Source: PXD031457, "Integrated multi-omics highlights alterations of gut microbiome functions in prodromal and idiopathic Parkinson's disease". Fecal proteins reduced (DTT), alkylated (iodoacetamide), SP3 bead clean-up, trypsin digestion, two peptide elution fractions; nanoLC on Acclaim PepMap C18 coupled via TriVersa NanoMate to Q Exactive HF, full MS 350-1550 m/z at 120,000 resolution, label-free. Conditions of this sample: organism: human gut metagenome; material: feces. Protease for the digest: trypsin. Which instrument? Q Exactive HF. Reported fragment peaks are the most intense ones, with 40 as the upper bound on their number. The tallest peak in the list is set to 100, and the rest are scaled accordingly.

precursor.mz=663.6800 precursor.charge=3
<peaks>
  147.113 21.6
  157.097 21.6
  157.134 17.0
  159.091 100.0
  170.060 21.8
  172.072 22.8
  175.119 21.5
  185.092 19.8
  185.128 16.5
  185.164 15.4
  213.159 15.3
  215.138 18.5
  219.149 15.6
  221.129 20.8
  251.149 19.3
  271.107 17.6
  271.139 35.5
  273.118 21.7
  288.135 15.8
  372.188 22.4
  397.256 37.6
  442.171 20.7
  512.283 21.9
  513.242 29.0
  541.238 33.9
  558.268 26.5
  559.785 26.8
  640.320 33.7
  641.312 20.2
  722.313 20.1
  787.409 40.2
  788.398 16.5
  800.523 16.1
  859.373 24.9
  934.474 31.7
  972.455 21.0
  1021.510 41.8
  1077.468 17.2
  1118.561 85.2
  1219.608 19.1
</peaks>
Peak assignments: 147.11 is y(1) | 157.10 is internal-PS-CO | 159.09 is imm(W) | 172.07 is internal-GN | 185.09 is internal-PS | 185.16 is internal-VL-CO | 213.16 is internal-VL | 215.14 is internal-LT | 251.15 is internal-HL | 271.14 is internal-GNV | 273.12 is internal-TGN | 288.14 is b(2) | 372.19 is internal-TGNV | 397.26 is y(3) | 442.17 is b(4)-NH3 | 512.28 is y(4) | 541.24 is b(5)-NH3 | 558.27 is b(5) | 559.79 is y(9)²⁺ | 722.31 is internal-PSFFQD | 787.41 is y(6) | 934.47 is y(7) | 1021.51 is y(8) | 1118.56 is y(9) | 1219.61 is y(10)
Plausible peptides:
1. WTGNVVLTPSFFQDHLK | 99%
PTMs: none; Formula: C94H137N23O25; Theoretical neutral mass: 1988.0156 Da; Matched intensity: 71%; Backbone bonds with an ion: 10 of 16; Neutral mass: 1988.018 Da